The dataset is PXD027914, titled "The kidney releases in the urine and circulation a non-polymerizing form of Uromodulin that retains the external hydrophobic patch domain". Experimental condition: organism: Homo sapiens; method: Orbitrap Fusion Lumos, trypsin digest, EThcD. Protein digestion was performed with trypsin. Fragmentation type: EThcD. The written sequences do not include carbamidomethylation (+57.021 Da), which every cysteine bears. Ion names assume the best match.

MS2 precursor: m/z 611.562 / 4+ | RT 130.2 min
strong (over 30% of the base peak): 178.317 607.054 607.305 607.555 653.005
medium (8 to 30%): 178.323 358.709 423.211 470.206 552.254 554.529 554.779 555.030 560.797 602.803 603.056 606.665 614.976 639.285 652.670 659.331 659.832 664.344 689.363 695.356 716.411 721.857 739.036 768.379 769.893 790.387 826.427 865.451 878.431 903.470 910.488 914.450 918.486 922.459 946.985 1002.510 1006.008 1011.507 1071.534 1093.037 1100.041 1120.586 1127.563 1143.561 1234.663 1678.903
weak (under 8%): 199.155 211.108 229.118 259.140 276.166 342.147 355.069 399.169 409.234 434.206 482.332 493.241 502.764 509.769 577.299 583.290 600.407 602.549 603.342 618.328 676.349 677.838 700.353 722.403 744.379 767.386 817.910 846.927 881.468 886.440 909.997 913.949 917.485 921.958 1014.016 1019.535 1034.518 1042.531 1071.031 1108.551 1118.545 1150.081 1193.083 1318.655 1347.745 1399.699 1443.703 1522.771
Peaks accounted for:
276.17,y2
881.47,y7
509.77,y8++
744.38,y13++
817.91,y14++
886.44,y15++
921.96,y16++
614.98,y16+++
652.67,y17+++
1014.02,y18++
676.35,y18+++
1042.53,y19++
695.36,y19+++
739.04,y20+++
554.53,y20++++
423.21,z3
552.25,z4
639.29,z5
865.45,z7
1002.51,z8
659.33,z11++
878.43,z15++
913.95,z16++
1006.01,z18++
1034.52,z19++
1100.04,z20++
229.12,b2
434.21,c4
618.33,c6
689.36,c7
826.43,c8
1127.56,c11
664.34,c13++
721.86,c14++
790.39,c15++
846.93,c16++
903.47,c17++
946.99,c18++
1011.51,c19++
1093.04,c20++
1143.56,c21++
259.14,y2-NH3
1118.55,z9+H
1318.66,z11+H
211.11,b2-H2O
342.15,b3-H2O
399.17,b4-H2O
470.21,b5-H2O
583.29,b6-H2O
607.05,precursor-H2O++++
607.31,precursor-NH3++++
554.78,y20++++ 13C
555.03,y20++++ 13C2
607.56,precursor-NH3++++ 13C
653.01,y17+++ 13C
659.83,z11++ 13C
914.45,z16++ 13C
922.46,y16++ 13C
Hits:
- EVMGAIAHFPGTVDHILSEYTR (confidence 90%)
Theoretical neutral mass: 2442.2002 Da | Cleavages seen: 18 of 21 | Residues the ladder does not order: E1-V2, P10-G11, T12-V13